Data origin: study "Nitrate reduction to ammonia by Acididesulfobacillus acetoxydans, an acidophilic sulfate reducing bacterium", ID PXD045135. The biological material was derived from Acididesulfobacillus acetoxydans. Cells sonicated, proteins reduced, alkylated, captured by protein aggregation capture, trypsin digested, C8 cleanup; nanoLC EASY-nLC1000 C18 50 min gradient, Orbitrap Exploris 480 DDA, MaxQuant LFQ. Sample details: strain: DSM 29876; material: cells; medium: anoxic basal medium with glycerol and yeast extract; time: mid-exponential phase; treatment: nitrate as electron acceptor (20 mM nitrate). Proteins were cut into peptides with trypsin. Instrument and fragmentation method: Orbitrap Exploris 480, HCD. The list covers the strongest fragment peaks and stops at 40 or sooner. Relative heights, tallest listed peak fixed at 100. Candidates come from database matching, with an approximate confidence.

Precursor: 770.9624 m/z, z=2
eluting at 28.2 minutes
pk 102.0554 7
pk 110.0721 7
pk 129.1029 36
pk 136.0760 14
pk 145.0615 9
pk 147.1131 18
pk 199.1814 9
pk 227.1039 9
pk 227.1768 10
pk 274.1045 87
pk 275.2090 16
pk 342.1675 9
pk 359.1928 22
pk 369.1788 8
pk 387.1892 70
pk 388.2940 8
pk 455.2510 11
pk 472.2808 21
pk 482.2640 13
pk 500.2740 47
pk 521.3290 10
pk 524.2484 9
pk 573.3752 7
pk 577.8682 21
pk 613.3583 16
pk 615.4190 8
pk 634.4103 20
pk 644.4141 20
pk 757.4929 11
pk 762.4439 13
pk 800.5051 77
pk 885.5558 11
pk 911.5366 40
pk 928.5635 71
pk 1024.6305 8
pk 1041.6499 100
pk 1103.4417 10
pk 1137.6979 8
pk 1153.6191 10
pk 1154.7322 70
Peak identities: 800.5051 (y6), 928.5635 (y7), 1041.6499 (y8), 521.3290 (y8²⁺), 1154.7322 (y9), 577.8682 (y9²⁺), 387.1892 (b3), 500.2740 (b4), 613.3583 (b5), 911.5366 (y7-NH3), 1024.6305 (y8-NH3), 1137.6979 (y9-NH3), 369.1788 (b3-H2O), 482.2640 (b4-H2O), 102.0554 (a1), 359.1928 (a3), 762.4439 (precursor-NH3²⁺), 199.1814 (int(IL-CO)), 227.1768 (int(IL))
Best match: EKEILQLRDIKR
Reliability: likely, 70%
Precursor neutral mass: 1539.910 Da